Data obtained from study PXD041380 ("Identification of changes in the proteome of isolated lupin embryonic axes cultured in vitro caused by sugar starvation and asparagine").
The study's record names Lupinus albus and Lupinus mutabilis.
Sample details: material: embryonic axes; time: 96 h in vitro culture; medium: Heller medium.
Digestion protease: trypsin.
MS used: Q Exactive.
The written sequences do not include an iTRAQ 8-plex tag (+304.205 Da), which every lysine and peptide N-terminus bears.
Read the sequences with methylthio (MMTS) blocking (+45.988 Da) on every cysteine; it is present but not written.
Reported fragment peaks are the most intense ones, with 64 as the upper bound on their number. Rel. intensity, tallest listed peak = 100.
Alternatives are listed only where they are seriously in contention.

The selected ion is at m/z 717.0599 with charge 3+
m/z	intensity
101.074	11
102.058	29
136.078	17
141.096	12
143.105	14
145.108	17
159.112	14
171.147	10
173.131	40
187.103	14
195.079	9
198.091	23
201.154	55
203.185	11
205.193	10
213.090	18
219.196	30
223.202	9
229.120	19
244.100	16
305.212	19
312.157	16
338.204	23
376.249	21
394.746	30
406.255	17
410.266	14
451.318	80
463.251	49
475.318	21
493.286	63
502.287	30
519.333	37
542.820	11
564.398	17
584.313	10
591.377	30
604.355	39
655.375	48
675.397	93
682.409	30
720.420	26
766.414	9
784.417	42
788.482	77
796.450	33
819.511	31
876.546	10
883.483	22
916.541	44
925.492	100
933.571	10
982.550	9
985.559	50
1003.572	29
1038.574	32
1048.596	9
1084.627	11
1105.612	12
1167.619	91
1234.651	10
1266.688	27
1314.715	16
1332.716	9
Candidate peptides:
* TLYNELEVVEGM(ox)K 0.99
Modified residues: oxidation on M12
Bonds covered: 10 of 12
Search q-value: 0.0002
Observed mass: 2148.158 Da
Residues whose order the peaks leave open: L2-Y3, G11-M12
Marked peaks:
ion	m/z
b5+	925.49
b7+	1167.62
y1+	451.32
y3+	655.38
y4+	784.42
b4+	796.45
b6+	1038.57
b3+	682.41
y3-CH4SO+	591.38
b8+	1266.69
y4-CH4SO+	720.42
y5+	883.48
cleaved tag	305.21
b1+	406.26
y4-H2O+	766.41
y6+	982.55